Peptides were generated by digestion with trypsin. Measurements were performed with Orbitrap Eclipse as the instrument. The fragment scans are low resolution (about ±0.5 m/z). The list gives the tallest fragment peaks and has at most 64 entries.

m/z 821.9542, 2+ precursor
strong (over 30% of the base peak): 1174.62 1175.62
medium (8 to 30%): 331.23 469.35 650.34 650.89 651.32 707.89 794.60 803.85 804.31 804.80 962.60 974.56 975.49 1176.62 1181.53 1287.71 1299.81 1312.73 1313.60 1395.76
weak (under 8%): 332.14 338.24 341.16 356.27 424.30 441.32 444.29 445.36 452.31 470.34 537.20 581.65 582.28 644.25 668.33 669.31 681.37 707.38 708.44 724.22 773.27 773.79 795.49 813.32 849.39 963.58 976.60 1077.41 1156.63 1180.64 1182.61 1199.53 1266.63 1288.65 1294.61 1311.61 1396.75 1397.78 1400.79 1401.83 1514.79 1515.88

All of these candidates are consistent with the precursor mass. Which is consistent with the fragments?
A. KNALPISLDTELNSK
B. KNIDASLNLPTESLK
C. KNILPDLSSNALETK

KNILPDLSSNALETK, option C.

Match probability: 0.99
Matched peaks: b3-H2O+ 338.24, b3+ 356.27, a4+ 441.32, b4-NH3+ 452.31, b4+ 469.35, b4+ isotope 470.34, b6+ 681.37, b7+ 794.60, y8+ 849.39, y9+ 962.60, y9+ isotope 963.58, y11-H2O+ 1156.63, y11+ 1174.62, y11+ isotope 1175.62, b12+ 1266.63, y12+ 1287.71, y12+ isotope 1288.65, b13+ 1395.76, b13+ isotope 1396.75, y13+ 1400.79, y13+ isotope 1401.83, y14+ 1514.79, y14+ isotope 1515.88